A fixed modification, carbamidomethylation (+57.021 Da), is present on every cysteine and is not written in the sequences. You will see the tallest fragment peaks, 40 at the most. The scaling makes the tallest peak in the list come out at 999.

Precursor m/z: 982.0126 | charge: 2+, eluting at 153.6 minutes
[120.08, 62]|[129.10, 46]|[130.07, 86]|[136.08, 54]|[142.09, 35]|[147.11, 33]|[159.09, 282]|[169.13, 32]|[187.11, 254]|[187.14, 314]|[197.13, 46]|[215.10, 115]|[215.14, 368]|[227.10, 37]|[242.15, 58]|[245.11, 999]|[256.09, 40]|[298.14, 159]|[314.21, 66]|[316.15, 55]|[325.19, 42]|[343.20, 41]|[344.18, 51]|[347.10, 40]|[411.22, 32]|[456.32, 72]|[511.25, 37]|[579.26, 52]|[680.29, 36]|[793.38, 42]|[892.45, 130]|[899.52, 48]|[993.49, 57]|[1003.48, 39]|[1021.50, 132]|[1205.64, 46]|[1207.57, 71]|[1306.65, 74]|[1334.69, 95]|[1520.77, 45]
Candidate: TLVPEGTGHTLVEWVVPE
Estimated confidence: 0.99
Alternatives: none found
Modifications: none
Formula: C90H139N21O28
Monoisotopic mass: 1962.0098 Da
Precursor mass error: +0.4 ppm
Share of listed intensity explained: 60%
Bond coverage: 9 of 17
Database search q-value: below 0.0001
Source protein: Ribosomal RNA large subunit methyltransferase J (rlmJ, B4EZ76)
Protein's organism: Proteus mirabilis
Precursor neutral mass: 1962.011 Da
Order not shown by the fragments: T1-L2, P4-H9, L11-V12, P17-E18
Peak assignments: 159.09: imm. W | 187.14: a2+ | 197.13: b2-H2O+ | 215.14: b2+ | 227.10: y2-H2O+ | 245.11: y2+ | 314.21: b3+ | 344.18: y3+ | 579.26: int(PEGTGH) | 892.45: b9+ | 993.49: b10+ | 1205.64: b12+ | 1334.69: b13+ | 1520.77: b14+

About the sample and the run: Organisms in this study: Candida albicans and Proteus mirabilis HI4320. Experimental condition: strain: HI4320; medium: KBM cell culture medium; treatment: none (unconditioned medium); time: 5 h. The protease here was trypsin. The instrument was Q Exactive HF.